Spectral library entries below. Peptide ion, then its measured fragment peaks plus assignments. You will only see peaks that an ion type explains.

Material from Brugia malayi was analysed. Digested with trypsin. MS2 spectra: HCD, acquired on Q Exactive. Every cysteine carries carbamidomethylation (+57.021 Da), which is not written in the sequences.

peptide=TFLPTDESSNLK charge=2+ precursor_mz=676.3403
102.055	2	Imm-E
120.081	19	Imm-F
129.102	6	y1-H2O
130.086	4	y1-NH3
147.113	7	y1
171.112	7	internal PT-CO
181.097	2	internal PT-H2O
183.149	3	internal LP-CO
189.087	1	internal TD-CO
199.071	2	internal TD-H2O
199.107	5	internal PT
200.139	3	internal NL-CO
202.082	3	internal SN
211.144	2	internal LP
217.082	5	internal TD
221.128	100	a2
227.065	1	internal DE-H2O
228.134	1	internal NL
245.076	3	internal DE
249.123	48	b2
260.196	3	y2
289.114	2	internal SSN
296.123	4	internal PTD-H2O
312.191	1	internal LPT
314.097	1	internal DES-H2O
314.134	6	internal PTD
332.108	1	internal DES
346.124	1	internal TDE
357.212	2	y3-NH3
362.206	5	b3
374.239	3	y3
443.177	4	internal PTDE
461.271	4	y4
486.735	1	y9-H2O²⁺
495.739	20	y9²⁺
530.207	1	internal PTDES
548.302	5	y5
552.281	9	y10²⁺
792.371	6	y7
875.410	1	y8-H2O
893.419	8	y8
972.463	2	y9-H2O
990.472	41	y9
1103.556	5	y10
Est. probability: 0.99